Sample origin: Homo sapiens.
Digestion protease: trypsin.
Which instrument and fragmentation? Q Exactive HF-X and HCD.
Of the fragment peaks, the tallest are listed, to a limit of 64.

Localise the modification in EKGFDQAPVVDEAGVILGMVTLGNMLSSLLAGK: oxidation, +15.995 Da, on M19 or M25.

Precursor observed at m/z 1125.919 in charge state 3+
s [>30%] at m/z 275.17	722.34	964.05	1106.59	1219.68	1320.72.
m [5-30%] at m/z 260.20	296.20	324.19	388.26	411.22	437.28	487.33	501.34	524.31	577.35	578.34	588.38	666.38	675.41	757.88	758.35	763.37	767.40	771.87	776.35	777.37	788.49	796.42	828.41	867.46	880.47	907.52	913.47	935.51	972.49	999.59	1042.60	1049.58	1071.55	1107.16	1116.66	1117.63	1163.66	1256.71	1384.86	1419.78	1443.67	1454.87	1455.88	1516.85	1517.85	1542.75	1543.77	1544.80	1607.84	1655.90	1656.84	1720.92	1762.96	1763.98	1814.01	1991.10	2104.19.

There is a fit between y_11+ at 1106.59, y_12+ at 1219.68 and y_13+ at 1320.72 and M25, and none between y_11+ at 1106.59, y_12+ at 1219.68 and y_13+ at 1320.72 and M19. The modification resides on M25; written in full, EKGFDQAPVVDEAGVILGMVTLGNM[+15.9949]LSSLLAGK.

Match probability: 0.99
Ions assigned: y_11+ 1106.59, y_3+ 275.17, y_13+ 1320.72, b_14++ 722.34, y_12+ 1219.68, y_4+ 388.26, b_15++ 771.87, y_16+ 1607.84, b_7+ 776.35, y_10+ 1049.58, b_7-H2O+ 758.35, y_7+ 675.41, y_15-NH3++ 767.40, y_14+ 1419.78, b_10+ 1071.55, b_15+ 1542.75, b_16++ 828.41, internal PVV 296.20, internal PVVD 411.22, y_6+ 588.38, b_14+ 1443.67, b_18++ 913.47, y_8+ 788.49, b_9+ 972.49, y_17+ 1720.92, y_5+ 501.34, y_9+ 935.51, b_15-NH3++ 763.37